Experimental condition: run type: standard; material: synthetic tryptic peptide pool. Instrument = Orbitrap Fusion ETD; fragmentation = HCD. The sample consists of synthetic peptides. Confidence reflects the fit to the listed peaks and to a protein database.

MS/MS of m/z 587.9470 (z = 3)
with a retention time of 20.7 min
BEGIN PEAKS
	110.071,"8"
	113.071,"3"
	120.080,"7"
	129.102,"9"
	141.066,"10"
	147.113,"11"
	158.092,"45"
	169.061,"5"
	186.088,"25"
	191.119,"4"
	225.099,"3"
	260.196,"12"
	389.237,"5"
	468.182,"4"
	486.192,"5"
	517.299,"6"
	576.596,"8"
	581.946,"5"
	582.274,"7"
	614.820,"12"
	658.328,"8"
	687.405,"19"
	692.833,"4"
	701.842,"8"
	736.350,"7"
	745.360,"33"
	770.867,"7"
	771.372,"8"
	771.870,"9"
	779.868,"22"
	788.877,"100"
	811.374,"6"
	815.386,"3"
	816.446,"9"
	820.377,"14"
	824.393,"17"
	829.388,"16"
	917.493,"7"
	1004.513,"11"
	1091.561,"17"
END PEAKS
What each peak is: y1 147.113, y2 260.196, y3 389.237, y4 517.299, y6 687.405, y7 816.446, y8 917.493, y10 1091.561, y12++ 658.328, y13++ 701.842, y14++ 745.360, y15++ 788.877, y16++ 824.393, b2 186.088, y1-H2O 129.102, y13-H2O++ 692.833, y14-H2O++ 736.350, y15-H2O++ 779.868, y16-H2O++ 815.386, b2-NH3 169.061, a2 158.092, p-H2O+++ 581.946, p-NH3+++ 582.274, internal SH 225.099, imm H 110.071
Match: NASSSSHSSTEGLQELK
Estimated probability: 99%
Modifications: none
Elemental formula: C70H116N22O31
Monoisotopic mass: 1760.8177 Da
Mass error: +0.8 ppm
Intensity explained: 76%
Bonds covered: 13 of 16
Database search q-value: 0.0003
Stretches of unproven order: S6-H7, G12-L13